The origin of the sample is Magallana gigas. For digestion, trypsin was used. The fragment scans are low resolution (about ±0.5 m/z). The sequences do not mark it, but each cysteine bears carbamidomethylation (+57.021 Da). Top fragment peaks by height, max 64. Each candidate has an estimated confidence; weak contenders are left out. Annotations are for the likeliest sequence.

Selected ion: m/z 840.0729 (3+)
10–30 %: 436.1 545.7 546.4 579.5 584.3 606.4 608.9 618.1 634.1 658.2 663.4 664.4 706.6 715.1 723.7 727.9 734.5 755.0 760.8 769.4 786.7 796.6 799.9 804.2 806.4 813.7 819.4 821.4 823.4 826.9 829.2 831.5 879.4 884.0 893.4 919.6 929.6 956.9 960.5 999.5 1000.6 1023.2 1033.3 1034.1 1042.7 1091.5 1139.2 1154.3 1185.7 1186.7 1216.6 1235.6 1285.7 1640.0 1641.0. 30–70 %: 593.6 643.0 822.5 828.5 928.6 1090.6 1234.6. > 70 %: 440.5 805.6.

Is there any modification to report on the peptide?
No modification to report.

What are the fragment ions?
436.1 -> y3 +CEK | 606.4 -> y5 +GI | 663.4 -> y6 +G | 734.5 -> y7 +A | 821.4 -> y8 +S | 1090.6 -> y11 +PTA | 1234.6 -> y13 +GS | 618.1 -> y13^2 | 723.7 -> y22^3 | 999.5 -> b10 | 1185.7 -> b11 +W | 593.6 -> b11^2 | 643.0 -> b12^2 +V | 715.1 -> b14^2 +GS | 893.4 -> b18^2 | 928.6 -> b19^2 +A | 956.9 -> b20^2 +G | 1186.7 -> b24^2 | 1216.6 -> y13-18 | 634.1 -> b12-18^2 | 884.0 -> b18-18^2 | 919.6 -> b19-18^2 | 1033.3 -> b22-18^2 | 664.4 -> y6 13C | 1000.6 -> b10 13C | 1091.5 -> y11 13C | 1235.6 -> y13 13C

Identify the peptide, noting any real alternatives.
* DFSHGTLGLAWVGSPTASAGGICEK 99%

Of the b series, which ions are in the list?
b10, b11, b12, b14, b18, b19, b20 and b24.

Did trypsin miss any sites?
No missed cleavages.